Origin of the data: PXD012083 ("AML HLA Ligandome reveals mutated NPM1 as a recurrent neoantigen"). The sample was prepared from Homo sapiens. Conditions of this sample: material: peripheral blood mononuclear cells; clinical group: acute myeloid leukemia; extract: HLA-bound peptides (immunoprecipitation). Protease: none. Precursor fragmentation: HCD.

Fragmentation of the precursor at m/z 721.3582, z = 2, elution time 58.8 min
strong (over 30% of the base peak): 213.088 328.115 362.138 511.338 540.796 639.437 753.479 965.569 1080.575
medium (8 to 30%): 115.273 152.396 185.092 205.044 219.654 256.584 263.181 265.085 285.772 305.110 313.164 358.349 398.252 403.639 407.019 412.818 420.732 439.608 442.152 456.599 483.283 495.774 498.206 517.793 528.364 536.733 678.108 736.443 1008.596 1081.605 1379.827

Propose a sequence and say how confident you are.
RQILKNPDDPDM (confident, 99%)

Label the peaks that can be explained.
1080.575 b9, 213.088 internal PD, 753.479 b6, 362.138 y3, 328.115 internal PDD, 639.437 b5, 965.569 b8, 540.796 b9++, 511.338 b4, 483.283 b8++, 185.092 internal PD-CO, 398.252 b3, 265.085 y2, 736.443 b6-NH3

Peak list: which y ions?
y2 and y3.